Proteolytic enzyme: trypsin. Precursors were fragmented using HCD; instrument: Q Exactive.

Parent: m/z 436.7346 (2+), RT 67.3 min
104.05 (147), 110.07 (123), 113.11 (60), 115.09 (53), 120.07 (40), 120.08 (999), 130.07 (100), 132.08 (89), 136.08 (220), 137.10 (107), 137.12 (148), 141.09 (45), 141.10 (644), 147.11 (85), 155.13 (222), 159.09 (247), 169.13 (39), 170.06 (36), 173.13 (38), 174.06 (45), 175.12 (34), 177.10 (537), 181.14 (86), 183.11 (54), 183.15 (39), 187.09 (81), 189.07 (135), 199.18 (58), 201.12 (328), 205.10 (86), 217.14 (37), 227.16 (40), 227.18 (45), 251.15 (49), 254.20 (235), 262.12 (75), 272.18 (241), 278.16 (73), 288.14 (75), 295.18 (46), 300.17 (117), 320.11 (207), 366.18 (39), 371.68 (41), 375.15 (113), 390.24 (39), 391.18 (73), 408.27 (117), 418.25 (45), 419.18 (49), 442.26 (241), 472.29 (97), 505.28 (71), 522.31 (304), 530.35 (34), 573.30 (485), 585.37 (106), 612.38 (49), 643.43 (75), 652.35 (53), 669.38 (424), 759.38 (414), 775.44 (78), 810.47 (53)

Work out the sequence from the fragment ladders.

The neutral mass is 871.455 Da for the 2+ precursor at m/z 436.7346.

Start at 19.018 (water plus a proton) and follow the y series from the C-terminus:
y1 155.13: +136.11 = K(+8.01)
y2 254.20: +99.07 = V
y4 442.26: +188.06 = a gap, perhaps G + M, or S + T
y5 573.30: +131.04 = M
y6 759.38: +186.08 = W
Going from the last y ion to the whole peptide (MH+): 113.08 = L/I

From these steps alone: LWM[188.06 Da]VK(+8.01). Read L as L or I.

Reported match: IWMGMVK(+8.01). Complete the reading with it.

188.06: GM, 188.062 by calculation
Its calculated mass is 871.454 Da, and the precursor gives 871.455.

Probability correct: 99%
Labelled peaks:
155.13,y1
254.20,y2
442.26,y4
573.30,y5
759.38,y6
300.17,b2
137.12,y1-H2O
371.68,y6-NH3++
272.18,a2
288.14,internal GMV
320.11,internal MGM
375.15,internal WMG
419.18,internal MGMV
104.05,immonium M
159.09,immonium W